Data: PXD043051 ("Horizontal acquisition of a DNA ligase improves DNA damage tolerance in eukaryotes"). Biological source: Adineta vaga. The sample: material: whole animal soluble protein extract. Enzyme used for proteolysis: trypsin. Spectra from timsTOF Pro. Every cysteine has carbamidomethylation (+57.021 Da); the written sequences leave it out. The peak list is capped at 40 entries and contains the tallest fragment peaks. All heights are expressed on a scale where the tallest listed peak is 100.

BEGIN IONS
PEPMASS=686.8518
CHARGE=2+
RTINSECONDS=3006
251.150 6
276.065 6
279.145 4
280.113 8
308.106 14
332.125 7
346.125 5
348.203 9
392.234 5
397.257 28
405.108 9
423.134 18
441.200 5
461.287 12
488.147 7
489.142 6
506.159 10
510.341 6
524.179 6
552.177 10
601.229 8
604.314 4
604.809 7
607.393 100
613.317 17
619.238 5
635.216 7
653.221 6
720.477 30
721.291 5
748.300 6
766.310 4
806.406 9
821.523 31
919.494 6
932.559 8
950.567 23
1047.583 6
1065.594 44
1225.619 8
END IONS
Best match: FCDETLPIHLK (very strong, 99%)
Molecular formula: C62H97N15O18S
Precursor mass error: +2.5 ppm
Matched intensity: 87%
Bond coverage: 8 of 10
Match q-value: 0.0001
Order not shown by the fragments: H9-K11
Ion assignments:
- y5, 607.393
- y9, 1065.594
- y7, 821.523
- y6, 720.477
- y3, 397.257
- y8, 950.567
- b3, 423.134
- y10^2, 613.317
- b2, 308.106
- internal LPIH, 461.287
- internal CDET, 506.159
- b4, 552.177
- internal CDE, 405.108
- internal PIH, 348.203
- a2, 280.113
- y10, 1225.619
- y8-H2O, 932.559
- b5-H2O, 635.216
- y10-NH3^2, 604.809
- y9-H2O, 1047.583
- b5, 653.221
- internal CD, 276.065
- b6-H2O, 748.300
- a4, 524.179
- y4, 510.341
- internal IH, 251.150
- internal DET, 346.125
- y10-H2O^2, 604.314
- b6, 766.310